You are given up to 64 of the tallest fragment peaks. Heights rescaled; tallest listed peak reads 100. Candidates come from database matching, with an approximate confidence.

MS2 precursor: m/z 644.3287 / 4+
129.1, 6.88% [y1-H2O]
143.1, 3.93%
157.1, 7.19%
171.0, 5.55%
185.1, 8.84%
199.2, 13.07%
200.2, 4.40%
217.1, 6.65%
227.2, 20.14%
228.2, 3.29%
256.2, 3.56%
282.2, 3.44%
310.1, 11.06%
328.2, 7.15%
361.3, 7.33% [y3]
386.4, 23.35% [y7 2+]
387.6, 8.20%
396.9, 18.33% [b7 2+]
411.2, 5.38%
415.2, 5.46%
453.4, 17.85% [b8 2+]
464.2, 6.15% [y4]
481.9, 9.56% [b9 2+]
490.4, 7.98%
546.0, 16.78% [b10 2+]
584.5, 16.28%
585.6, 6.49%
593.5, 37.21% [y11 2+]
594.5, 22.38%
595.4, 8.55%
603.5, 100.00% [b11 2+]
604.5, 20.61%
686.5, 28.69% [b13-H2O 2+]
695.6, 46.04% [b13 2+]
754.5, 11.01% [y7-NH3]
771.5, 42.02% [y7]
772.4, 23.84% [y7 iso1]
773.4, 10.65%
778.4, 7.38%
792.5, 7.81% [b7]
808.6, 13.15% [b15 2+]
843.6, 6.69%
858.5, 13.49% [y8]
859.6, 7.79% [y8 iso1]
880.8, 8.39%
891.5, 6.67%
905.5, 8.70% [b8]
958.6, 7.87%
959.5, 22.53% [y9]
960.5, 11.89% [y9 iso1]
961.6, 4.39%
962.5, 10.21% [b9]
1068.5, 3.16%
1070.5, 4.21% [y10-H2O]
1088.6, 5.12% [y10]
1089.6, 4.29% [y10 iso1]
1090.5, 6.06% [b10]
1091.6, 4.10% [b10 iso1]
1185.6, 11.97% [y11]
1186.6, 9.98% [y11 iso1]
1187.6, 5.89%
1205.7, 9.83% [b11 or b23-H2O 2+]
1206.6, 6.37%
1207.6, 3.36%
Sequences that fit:
- HSRNPSLLGQDPSPETSPPICTLK (99%)
Chemical formula: C110H180N32O37S
Calculated monoisotopic mass: 2573.2908 Da
Precursor mass error: -2.0 ppm
Intensity explained: 67%
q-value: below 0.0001
From protein: DENN domain-containing protein 2B (Dennd2b, Q924W7)
Observed mass: 2573.286 Da
Order not fixed by the main ion series: H1-L7, P12-S13, P18-I20, T22-K24

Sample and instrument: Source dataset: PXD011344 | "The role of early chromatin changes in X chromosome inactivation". The analysed material came from Mus musculus. Sample details: strain: TX1072 female embryonic stem cell line or derived clone; material: embryonic stem cell nuclear extract; extract: anti-FLAG immunoprecipitation, on-bead digest. Proteins were digested with trypsin. How were the spectra acquired? On Orbitrap Fusion, using HCD. MS2 resolution: low (0.5 m/z tolerance).